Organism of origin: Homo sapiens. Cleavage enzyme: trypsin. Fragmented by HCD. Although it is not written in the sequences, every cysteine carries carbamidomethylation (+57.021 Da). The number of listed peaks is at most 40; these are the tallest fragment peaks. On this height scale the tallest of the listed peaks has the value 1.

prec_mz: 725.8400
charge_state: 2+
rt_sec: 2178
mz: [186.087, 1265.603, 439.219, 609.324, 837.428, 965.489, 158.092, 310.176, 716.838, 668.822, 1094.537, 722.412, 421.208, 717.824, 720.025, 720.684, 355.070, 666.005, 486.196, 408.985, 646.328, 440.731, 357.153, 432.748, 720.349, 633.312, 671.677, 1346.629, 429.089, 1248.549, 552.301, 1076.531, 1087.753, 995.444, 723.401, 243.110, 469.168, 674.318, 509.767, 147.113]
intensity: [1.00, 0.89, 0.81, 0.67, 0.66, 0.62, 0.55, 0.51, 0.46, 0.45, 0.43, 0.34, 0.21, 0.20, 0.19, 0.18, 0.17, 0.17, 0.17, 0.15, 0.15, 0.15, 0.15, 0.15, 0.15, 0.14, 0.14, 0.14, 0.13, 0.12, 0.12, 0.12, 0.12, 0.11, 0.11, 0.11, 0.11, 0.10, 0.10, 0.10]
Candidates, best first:
#1 NAGNEQDLGIQ[+0.9840]YK (probable, 90%)
Mods: deamidation on Q11
Formula: C61H95N17O24
Calculated monoisotopic mass: 1449.6736 Da
Precursor error: -5.6 ppm
Cleavages seen: 12 of 12
Protein's organism: Homo sapiens
Neutral mass: 1449.665 Da
Order not fixed by the main ion series: none
Matched peaks:
- y1, 147.113
- y2, 310.176
- y3, 439.219
- y4, 552.301
- y5, 609.324
- y6, 722.412
- y7, 837.428
- y8, 965.489
- y9, 1094.537
- y11, 1265.603
- y11^2, 633.312
- y12^2, 668.822
- b2, 186.087
- b3, 243.110
- b4, 357.153
- b5, 486.196
- y3-H2O, 421.208
- y9-H2O, 1076.531
- b5-NH3, 469.168
- b10-NH3, 995.444
- a2, 158.092
- precursor-H2O^2, 716.838